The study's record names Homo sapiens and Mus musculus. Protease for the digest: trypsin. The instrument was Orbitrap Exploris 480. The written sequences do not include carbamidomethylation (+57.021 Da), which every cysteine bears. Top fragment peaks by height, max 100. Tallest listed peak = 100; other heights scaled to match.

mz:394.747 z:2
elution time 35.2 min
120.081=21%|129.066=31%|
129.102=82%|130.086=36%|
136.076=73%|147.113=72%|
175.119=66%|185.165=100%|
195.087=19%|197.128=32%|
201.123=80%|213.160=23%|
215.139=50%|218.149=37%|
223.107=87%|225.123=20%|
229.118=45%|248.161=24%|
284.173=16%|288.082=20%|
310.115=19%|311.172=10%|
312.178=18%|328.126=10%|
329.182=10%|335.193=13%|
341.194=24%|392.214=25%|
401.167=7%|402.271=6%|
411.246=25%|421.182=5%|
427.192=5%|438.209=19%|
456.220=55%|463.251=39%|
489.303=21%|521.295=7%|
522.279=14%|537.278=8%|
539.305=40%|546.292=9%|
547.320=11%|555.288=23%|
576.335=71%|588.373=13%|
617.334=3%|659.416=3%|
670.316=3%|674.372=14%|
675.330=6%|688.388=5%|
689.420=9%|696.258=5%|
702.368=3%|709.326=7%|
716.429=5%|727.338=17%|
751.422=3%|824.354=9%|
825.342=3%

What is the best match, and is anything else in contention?
VILAGSTK
Conf.: 99%

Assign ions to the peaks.
y1 = 147.113 | y2 = 248.161 | y3 = 335.193 | y4 = 392.214 | y5 = 463.251 | y6 = 576.335 | y7 = 689.420 | b2 = 213.160 | y1-H2O = 129.102 | y1-NH3 = 130.086 | a2 = 185.165 | int. LAGS = 329.182

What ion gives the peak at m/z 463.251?
The identity of the m/z 463.251 peak is y5: the last 5 residues (AGSTK), charge 1+.

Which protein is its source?
WD repeat-containing protein 19 (WDR19, Q8NEZ3, Homo sapiens), residues 596 to 603; the same sequence is also encoded elsewhere (other genes: 1).

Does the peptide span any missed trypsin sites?
None were missed.